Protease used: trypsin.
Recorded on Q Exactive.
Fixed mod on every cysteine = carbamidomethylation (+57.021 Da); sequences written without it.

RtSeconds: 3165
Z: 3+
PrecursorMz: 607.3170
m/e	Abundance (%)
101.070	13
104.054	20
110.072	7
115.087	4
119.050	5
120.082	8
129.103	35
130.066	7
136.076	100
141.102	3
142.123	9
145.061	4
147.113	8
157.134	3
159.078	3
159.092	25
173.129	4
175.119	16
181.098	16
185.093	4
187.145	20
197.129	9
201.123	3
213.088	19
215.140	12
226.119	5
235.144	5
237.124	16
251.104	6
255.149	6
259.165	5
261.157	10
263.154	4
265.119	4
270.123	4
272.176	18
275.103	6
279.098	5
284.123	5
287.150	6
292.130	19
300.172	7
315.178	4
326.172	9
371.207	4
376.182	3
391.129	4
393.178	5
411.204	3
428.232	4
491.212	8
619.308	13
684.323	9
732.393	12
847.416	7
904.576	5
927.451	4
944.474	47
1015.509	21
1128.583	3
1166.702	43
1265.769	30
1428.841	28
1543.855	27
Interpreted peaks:
| m/z | ion |
|---|---|
| 136.076 | immonium Y |
| 944.474 | y8 |
| 129.103 | y1-H2O |
| 159.092 | immonium W |
| 1015.509 | y9 |
| 187.145 | a2 |
| 619.308 | y5 |
| 101.070 | immonium Q |
| 732.393 | y6 |
| 215.140 | b2 |
| 261.157 | y2 |
| 684.323 | int PDIKDD |
| 197.129 | b2-H2O |
| 326.172 | int PDI |
| 491.212 | y4 |
| 147.113 | y1 |
| 847.416 | y7 |
| 284.123 | int APD |
| 393.178 | int TYQ |
| 927.451 | y8-NH3 |
| 428.232 | int QWL |
| 371.207 | int WLA |
| 1128.583 | y10 |
| 376.182 | y3 |
Peptide: ITYQWLAPDIKDDNK
Est. probability: 99%
Next best: none found
Monoisotopic mass: 1818.9152 Da
Precursor error: +7.7 ppm
Intensity explained: 49%
Cleavages seen: 11 of 14
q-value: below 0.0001
Observed mass: 1818.929 Da
Stretches of unproven order: I1-T2, Y3-W5
Looks chimeric with: SGMDYVSASPLRVPIAR [z=3] - b2 145.061, y1 175.119, b4 391.129, y11 1166.702, y12 1265.769, y13 1428.841, y14 1543.855